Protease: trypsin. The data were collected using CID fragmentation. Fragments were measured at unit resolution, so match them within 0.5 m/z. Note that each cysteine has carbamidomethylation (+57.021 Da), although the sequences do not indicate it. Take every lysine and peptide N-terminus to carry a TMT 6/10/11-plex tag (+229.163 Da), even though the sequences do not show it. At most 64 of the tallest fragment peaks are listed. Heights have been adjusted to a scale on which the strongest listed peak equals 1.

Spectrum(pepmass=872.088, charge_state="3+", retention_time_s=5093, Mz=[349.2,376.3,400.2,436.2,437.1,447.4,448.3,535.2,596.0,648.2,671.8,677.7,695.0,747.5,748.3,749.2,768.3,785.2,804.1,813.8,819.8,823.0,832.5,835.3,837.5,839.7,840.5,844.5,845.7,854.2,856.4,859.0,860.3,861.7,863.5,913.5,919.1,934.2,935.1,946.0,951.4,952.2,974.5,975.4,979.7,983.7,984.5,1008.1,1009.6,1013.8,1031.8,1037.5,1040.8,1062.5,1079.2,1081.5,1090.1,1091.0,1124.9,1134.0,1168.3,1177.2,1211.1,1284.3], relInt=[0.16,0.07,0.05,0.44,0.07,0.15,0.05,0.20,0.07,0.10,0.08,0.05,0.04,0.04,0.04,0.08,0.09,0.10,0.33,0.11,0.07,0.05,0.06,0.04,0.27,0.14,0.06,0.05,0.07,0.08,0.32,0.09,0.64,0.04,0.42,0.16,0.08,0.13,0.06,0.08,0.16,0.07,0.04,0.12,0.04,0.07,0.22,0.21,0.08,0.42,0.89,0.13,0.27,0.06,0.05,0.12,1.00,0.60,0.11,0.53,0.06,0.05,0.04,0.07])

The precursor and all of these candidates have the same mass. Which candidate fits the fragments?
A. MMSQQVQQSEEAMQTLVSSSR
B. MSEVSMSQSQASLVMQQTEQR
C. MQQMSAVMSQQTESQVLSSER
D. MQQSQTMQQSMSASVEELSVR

MMSQQVQQSEEAMQTLVSSSR, choice A.

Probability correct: 0.99
Annotation:
349.2	y3
436.2	y4
437.1	y4+i
535.2	y5
648.2	y6
749.2	y7
804.1	b12^2
835.3	b5
860.3	b13-H2O^2
934.2	b6
935.1	b6+i
1040.8	b16^2
1090.1	b17^2
1134.0	b18^2
1177.2	b19^2